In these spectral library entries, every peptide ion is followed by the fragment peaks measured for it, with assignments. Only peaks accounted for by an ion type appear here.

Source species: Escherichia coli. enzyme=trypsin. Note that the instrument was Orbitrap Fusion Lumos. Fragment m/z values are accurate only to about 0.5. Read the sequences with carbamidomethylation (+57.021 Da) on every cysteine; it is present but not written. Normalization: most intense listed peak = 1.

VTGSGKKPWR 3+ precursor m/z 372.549
157.08;0.21 [y1-H2O]
159.04;0.26 [immonium W]
173.15;0.41 [a2 or b4++]
175.14;0.89 [y1]
183.07;0.12 [b2-H2O]
201.13;0.14 [b2]
361.15;0.12 [y2]
441.26;0.15 [y3-NH3]
458.23;1.00 [y3]
459.19;0.38 [y3 iso1]
586.31;0.49 [y4]
587.35;0.20 [y4 iso1]
771.38;0.14 [y6]
858.42;0.15 [y7]
Confidence: 0.99

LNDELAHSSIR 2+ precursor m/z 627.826
157.16;0.34 [y1-H2O]
175.10;0.89 [y1]
200.11;0.38 [a2]
228.15;0.55 [b2]
288.23;0.20 [y2]
300.14;0.34 [y5++]
326.09;0.35 [b3-NH3]
343.11;0.42 [b3]
357.14;0.19 [y3-H2O]
358.13;0.24 [y3-NH3]
375.23;0.31 [y3]
455.15;0.23 [b4-NH3]
462.15;0.73 [y4]
582.26;0.28 [y5-NH3]
599.26;1.00 [y5]
670.35;0.81 [y6]
783.32;0.45 [y7]
912.39;0.20 [y8]
1027.51;0.29 [y9]
Confidence: 0.99

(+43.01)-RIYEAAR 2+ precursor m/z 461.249
136.04;0.32 [immonium Y]
157.08;0.15 [y1-H2O]
175.11;1.00 [y1]
200.11;0.27 [b1]
229.15;0.14 [y2-NH3]
296.09;0.13 [b2-NH3 or y5-H2O++]
313.16;0.09 [b2]
317.19;0.26 [y3]
446.25;0.20 [y4]
459.19;0.10 [b3-NH3]
588.26;0.21 [b4-NH3]
605.26;0.26 [b4]
609.26;0.35 [y5]
610.27;0.13 [y5 iso1]
658.31;0.11 [b5-H2O]
676.34;0.17 [b5]
722.26;0.18 [y6]
723.34;0.09 [y6 iso1]
Confidence: 0.85

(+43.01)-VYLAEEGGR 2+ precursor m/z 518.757
115.09;0.35 [a1]
136.09;1.00 [immonium Y]
143.11;0.34 [b1]
157.07;0.16 [y1-H2O]
158.05;0.17 [y1-NH3]
175.11;0.50 [y1]
272.11;0.20 [y3-NH3]
289.17;0.19 [y3]
306.10;0.24 [b2]
418.28;0.19 [y4]
547.21;0.21 [y5]
618.22;0.39 [y6]
731.21;0.20 [y7]
732.35;0.12 [y7 iso1]
894.31;0.18 [y8]
Confidence: 0.85